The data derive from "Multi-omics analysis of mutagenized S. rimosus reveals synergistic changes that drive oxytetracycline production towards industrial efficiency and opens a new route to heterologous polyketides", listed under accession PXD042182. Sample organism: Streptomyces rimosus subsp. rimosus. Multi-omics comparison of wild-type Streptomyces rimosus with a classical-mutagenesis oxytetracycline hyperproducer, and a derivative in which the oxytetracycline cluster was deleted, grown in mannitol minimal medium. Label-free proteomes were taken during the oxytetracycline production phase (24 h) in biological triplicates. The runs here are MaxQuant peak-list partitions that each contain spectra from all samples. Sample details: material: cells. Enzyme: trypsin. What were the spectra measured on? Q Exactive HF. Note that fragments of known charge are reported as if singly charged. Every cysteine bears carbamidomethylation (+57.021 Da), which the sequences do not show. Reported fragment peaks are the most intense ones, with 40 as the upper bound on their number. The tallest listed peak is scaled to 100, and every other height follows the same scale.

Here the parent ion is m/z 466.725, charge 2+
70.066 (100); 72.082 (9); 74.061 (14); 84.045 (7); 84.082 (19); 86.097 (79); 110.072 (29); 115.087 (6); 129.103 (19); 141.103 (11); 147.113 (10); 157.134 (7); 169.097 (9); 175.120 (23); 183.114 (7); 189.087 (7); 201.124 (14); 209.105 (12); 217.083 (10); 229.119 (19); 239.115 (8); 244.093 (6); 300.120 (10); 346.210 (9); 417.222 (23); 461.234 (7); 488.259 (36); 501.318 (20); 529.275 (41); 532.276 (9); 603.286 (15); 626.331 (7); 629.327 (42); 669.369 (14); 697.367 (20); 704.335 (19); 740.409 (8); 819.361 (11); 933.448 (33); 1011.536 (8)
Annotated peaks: {"immonium T": 74.061, "immonium L/I": 86.097, "y1": 175.120, "a2": 201.124, "b2": 229.119, "internal DAG": 244.093, "y5": 417.222, "y6": 488.259, "y7": 603.286, "y8": 704.335, "y9": 819.361}
Top hit: LDTDAGGAGR
Confidence: 0.99
Modified residues: none | Molecular formula: C36H61N13O16 | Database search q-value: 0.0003 | Organism: Streptomyces rimosus | Neutral mass: 931.435 Da | Residues whose order the peaks leave open: G6-G9